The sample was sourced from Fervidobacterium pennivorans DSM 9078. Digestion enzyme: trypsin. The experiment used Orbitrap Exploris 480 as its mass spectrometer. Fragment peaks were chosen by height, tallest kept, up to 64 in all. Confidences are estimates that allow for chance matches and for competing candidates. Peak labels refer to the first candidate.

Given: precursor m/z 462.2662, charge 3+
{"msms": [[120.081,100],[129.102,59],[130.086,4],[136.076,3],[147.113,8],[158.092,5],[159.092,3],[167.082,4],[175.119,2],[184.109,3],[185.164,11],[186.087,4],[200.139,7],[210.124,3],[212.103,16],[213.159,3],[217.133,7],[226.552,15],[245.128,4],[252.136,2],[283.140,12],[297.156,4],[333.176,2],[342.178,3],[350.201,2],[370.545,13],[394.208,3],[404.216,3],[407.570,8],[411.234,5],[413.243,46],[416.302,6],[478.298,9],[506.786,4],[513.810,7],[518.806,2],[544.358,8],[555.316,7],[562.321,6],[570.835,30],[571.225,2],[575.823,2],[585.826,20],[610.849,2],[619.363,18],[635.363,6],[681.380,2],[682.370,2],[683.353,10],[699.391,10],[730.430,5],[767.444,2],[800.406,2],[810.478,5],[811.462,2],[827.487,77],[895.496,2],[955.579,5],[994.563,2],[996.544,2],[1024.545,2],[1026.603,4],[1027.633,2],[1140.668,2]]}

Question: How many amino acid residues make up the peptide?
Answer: Residues: 11.

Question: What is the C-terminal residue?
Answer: K = lysine.

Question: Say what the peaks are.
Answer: y1 at 147.113, y3 at 416.302, y4 at 544.358, y5 at 730.430, y6 at 827.487, y7 at 955.579, y7++ at 478.298, y8 at 1026.603, y8++ at 513.810, y9 at 1140.668, y9++ at 570.835, y10++ at 619.363, y10+++ at 413.243, b2 at 245.128, y1-H2O at 129.102, y1-NH3 at 130.086, y3-NH3++ at 200.139, y6-NH3 at 810.478, y9-NH3++ at 562.321, b10-H2O++ at 610.849, a2 at 217.133, internal-NA-CO at 158.092, internal-PN-CO at 184.109, internal-NA at 186.087, internal-PN at 212.103, internal-PNA at 283.140, internal-PNAK at 411.234, internal-PWQIR at 681.380, immonium F at 120.081, immonium W at 159.092

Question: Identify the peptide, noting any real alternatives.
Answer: FPNAKPWQIRK, 99%